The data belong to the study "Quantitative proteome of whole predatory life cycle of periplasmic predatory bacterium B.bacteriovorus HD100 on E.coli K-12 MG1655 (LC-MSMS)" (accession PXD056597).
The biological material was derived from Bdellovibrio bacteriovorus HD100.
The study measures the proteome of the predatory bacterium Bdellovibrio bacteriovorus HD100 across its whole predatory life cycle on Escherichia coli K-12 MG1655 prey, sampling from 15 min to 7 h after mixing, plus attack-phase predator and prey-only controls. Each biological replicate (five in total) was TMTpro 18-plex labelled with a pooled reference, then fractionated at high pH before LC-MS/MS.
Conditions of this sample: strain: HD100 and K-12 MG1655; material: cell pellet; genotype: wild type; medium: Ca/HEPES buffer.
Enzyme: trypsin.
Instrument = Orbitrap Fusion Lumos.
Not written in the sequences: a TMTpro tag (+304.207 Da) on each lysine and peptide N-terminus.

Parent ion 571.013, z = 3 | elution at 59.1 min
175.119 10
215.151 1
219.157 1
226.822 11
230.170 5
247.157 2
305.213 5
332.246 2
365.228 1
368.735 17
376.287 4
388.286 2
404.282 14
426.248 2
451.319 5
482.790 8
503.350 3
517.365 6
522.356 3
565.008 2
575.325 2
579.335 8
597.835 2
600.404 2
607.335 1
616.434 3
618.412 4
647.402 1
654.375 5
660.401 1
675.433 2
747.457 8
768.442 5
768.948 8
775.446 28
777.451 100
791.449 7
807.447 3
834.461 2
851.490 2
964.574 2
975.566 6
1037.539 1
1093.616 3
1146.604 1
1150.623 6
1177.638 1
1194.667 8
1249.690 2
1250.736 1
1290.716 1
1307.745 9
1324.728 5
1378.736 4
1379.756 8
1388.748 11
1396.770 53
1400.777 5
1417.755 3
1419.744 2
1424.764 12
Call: VITELDKER (prob. 0.99)
Modified residues: only the fixed ones
Molecular formula: C63[13C]14H133N15[15N]4O23
Calculated mass: 1710.0173 Da
Intensity explained: 28%
Protein: Chromosome partition protein Smc (smc, Q6MNS9)
Protein's organism: Bdellovibrio bacteriovorus
Observed mass: 1710.017 Da
Stretches of unproven order: K7-E8
Fragment annotation:
175.119 10 y1
215.151 1 unassigned
219.157 1 unassigned
226.822 11 unassigned
230.170 5 unassigned
247.157 2 unassigned
305.213 5 intact tag
332.246 2 unassigned
365.228 1 unassigned
368.735 17 y3(2+)
376.287 4 a1
388.286 2 unassigned
404.282 14 b1
426.248 2 y4(2+)
451.319 5 unassigned
482.790 8 y5(2+)
503.350 3 unassigned
517.365 6 b2
522.356 3 unassigned
565.008 2 precursor-H2O(3+)
575.325 2 unassigned
579.335 8 unassigned
597.835 2 y7(2+)
600.404 2 b3-H2O
607.335 1 unassigned
616.434 3 unassigned
618.412 4 b3
647.402 1 unassigned
654.375 5 y8(2+)
660.401 1 unassigned
675.433 2 unassigned
747.457 8 b4
768.442 5 unassigned
768.948 8 unassigned
775.446 28 unassigned
777.451 100 unassigned
791.449 7 unassigned
807.447 3 unassigned
834.461 2 y4-NH3
851.490 2 y4
964.574 2 y5
975.566 6 b6
1037.539 1 unassigned
1093.616 3 y6
1146.604 1 unassigned
1150.623 6 unassigned
1177.638 1 y7-NH3
1194.667 8 y7
1249.690 2 unassigned
1250.736 1 unassigned
1290.716 1 y8-NH3
1307.745 9 y8
1324.728 5 unassigned
1378.736 4 unassigned
1379.756 8 unassigned
1388.748 11 unassigned
1396.770 53 unassigned
1400.777 5 unassigned
1417.755 3 unassigned
1419.744 2 unassigned
1424.764 12 unassigned